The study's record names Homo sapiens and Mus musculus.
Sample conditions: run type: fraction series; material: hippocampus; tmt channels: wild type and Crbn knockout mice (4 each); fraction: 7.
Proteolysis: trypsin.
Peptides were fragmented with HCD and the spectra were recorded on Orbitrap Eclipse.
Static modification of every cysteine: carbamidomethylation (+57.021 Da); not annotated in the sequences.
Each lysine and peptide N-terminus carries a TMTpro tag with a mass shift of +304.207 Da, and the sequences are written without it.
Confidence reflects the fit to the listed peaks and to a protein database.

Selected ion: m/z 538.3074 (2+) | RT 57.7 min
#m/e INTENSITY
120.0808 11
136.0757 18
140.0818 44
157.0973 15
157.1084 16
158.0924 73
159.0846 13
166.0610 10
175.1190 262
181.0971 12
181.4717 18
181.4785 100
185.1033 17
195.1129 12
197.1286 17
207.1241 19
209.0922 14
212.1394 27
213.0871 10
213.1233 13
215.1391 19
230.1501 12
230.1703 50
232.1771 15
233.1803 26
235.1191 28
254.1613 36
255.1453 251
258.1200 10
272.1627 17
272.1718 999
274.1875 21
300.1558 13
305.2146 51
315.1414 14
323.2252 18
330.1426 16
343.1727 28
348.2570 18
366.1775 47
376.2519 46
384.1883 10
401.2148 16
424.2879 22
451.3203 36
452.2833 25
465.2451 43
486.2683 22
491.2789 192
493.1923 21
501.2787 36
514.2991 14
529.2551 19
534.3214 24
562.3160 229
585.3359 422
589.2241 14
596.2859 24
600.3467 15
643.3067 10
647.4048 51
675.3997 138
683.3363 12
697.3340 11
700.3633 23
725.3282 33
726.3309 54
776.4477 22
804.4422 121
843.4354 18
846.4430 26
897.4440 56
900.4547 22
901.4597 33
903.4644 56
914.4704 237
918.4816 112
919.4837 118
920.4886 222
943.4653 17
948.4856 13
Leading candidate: ADAIEPR
Confidence in the match: 0.99
Mods: only the fixed ones; Error: +0.8 ppm; Share of listed intensity explained: 60%; Cleavages seen: 6 of 6; Measured neutral mass: 1074.600 Da; Residues the ladder does not order: none
Explained peaks: y1-H2O 157.1084 | y1-NH3 158.0924 | y1 175.1190 | y2-H2O 254.1613 | y2-NH3 255.1453 | y2 272.1718 | internal DAI 300.1558 | cleaved tag 305.2146 | a1 348.2570 | b1 376.2519 | y3-NH3 384.1883 | y3 401.2148 | b2 491.2789 | y4 514.2991 | a3 534.3214 | b3 562.3160 | y5 585.3359 | a4 647.4048 | b4 675.3997 | y6-NH3 683.3363 | y6 700.3633 | a5 776.4477 | b5 804.4422